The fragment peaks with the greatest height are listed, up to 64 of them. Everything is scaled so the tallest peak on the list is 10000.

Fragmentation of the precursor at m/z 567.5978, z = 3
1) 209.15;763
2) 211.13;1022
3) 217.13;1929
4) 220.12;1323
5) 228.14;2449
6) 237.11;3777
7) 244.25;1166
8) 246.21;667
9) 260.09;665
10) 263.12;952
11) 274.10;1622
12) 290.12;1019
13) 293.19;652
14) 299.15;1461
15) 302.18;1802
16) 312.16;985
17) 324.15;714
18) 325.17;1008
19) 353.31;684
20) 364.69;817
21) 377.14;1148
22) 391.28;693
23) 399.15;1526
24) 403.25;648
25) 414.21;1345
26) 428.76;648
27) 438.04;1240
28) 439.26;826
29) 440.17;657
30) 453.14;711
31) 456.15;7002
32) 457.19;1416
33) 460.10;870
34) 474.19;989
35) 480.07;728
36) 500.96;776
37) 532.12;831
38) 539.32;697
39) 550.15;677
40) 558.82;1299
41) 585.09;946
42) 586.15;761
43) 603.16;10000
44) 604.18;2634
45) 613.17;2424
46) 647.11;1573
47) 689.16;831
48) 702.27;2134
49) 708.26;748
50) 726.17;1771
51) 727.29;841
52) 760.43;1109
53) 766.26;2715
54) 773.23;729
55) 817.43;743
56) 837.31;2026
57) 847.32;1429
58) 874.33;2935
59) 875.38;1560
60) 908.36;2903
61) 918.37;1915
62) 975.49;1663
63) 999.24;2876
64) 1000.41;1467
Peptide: VHSEC[+57.0215]LTGDVFGSHR
Conf.: confident, 99%
Not ruled out: none in contention
Molecular formula: C71H109N23O24S | Calculated monoisotopic mass: 1699.7737 Da | Precursor error: -1.2 ppm | Bonds covered: 12 of 14 | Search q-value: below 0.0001 | Protein match: Riboflavin biosynthesis protein RibBA (ribBA, P17620) | Position in protein: 252-266 | Observed mass: 1699.772 Da
Peaks accounted for:
y2 312.16
y3 399.15
y4 456.15
y5 603.16
y5 2+ 302.18
y6 702.27
y7 817.43
y8 874.33
y9 975.49
y12 2+ 689.16
y12 3+ 460.10
b2 237.11
b3 324.15
b4 453.14
b5 613.17
b6 726.17
b7 2+ 414.21
b10 2+ 550.15
y8-H2O 2+ 428.76
b6-H2O 708.26
a2 209.15
y4 13C 457.19
y5 13C 604.18
b6 13C 727.29
y8 13C 875.38

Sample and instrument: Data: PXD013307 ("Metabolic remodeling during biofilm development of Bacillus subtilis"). The sample was obtained from Bacillus subtilis subsp. subtilis NCIB 3610 = ATCC 6051 = DSM 10. Proteins were proteolysed with trypsin. Fragmentation was carried out by HCD. Low-resolution MS/MS; allow 0.5 m/z on fragment masses.